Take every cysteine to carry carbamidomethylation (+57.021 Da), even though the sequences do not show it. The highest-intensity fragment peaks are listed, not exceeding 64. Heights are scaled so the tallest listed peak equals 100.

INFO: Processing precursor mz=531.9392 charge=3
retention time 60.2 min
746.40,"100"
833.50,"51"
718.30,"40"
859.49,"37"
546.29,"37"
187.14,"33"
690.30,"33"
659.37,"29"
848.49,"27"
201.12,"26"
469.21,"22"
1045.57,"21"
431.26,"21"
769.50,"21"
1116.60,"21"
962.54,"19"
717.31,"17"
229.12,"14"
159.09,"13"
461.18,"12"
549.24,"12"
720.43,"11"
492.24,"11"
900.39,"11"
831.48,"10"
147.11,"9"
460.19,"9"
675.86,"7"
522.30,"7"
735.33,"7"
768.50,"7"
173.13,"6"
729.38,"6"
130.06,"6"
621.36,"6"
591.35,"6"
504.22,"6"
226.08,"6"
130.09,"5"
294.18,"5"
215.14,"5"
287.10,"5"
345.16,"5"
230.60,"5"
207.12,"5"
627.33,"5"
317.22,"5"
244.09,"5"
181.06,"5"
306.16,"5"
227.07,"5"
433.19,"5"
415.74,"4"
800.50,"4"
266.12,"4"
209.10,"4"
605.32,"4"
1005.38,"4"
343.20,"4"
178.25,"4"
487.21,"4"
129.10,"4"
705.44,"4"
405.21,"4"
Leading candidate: QDPHAWLSLDNGIK (99%)
PTMs: none
Calculated monoisotopic mass: 1592.7947 Da
Error: +0.7 ppm
Intensity explained: 61%
Bond coverage: 11 of 13
Neutral mass: 1592.796 Da
Order taken from the database: Q1-D2, G12-I13
Assigned peaks:
746.40: y7
718.30: b6-NH3
859.49: y8
546.29: y5
659.37: y6
201.12: int LS
1045.57: y9
431.26: y4
1116.60: y10
717.31: b6-H2O
229.12: int LD
159.09: imm W
461.18: b4-NH3
549.24: b5
492.24: int PHAW
147.11: y1
460.19: b4-H2O
675.86: y12²⁺
735.33: b6
173.13: int LS-CO
729.38: y7-NH3
226.08: b2-H2O
130.09: y1-NH3
287.10: int DNG
230.60: b4-H2O²⁺
627.33: y11²⁺
317.22: y3
244.09: b2
306.16: int PHA
227.07: b2-NH3
266.12: b5-H2O²⁺
209.10: int HA
605.32: int PHAWL
129.10: y1-H2O

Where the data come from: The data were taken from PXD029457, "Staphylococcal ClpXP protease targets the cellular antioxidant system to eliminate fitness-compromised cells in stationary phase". Biological source: Staphylococcus aureus. The digest was prepared with trypsin. The spectra were recorded on Orbitrap Fusion Lumos.